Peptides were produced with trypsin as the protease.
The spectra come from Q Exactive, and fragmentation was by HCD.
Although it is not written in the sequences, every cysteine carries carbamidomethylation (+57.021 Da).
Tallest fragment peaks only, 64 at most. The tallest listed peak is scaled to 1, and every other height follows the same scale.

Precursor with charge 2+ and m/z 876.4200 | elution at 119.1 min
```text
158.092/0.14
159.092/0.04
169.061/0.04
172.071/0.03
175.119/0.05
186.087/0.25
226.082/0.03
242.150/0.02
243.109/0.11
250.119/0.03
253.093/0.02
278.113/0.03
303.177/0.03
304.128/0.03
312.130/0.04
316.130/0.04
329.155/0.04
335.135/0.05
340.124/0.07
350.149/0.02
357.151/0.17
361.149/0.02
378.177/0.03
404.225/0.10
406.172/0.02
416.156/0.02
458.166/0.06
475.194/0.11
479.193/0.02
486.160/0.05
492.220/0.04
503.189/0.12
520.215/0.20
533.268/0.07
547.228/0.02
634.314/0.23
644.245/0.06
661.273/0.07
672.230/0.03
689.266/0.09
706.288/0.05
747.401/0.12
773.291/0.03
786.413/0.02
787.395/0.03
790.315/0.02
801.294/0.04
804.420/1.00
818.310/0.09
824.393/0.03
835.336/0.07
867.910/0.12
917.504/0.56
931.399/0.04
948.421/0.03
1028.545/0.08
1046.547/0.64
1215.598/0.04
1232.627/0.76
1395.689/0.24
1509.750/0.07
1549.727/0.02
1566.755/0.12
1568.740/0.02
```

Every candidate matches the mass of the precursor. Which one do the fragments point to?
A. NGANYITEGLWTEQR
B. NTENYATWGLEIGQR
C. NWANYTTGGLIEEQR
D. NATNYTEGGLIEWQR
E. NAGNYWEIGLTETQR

E

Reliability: secure, 99%
Assignments: [(158.09, "a2"), (159.09, "imm. W"), (169.06, "b2-NH3"), (172.07, "GN internal"), (175.12, "y1"), (186.09, "b2"), (226.08, "b3-NH3"), (243.11, "b3"), (250.12, "NY-CO internal"), (278.11, "NY internal"), (303.18, "y2"), (316.13, "WE internal"), (329.16, "a4"), (335.14, "GNY internal"), (340.12, "b4-NH3"), (350.15, "YW internal"), (357.15, "b4"), (404.23, "y3"), (406.17, "AGNY internal"), (479.19, "YWE internal"), (492.22, "a5"), (503.19, "b5-NH3"), (520.22, "b5"), (533.27, "y4"), (634.31, "y5"), (689.27, "b6-NH3"), (706.29, "b6"), (747.40, "y6"), (786.41, "y7-H2O"), (787.40, "y7-NH3"), (804.42, "y7"), (818.31, "b7-NH3"), (835.34, "b7"), (867.91, "precursor-NH3(2+)"), (917.50, "y8"), (931.40, "b8-NH3"), (948.42, "b8"), (1028.55, "y9-H2O"), (1046.55, "y9"), (1215.60, "y10-NH3"), (1232.63, "y10"), (1395.69, "y11"), (1549.73, "y13-NH3"), (1566.76, "y13")]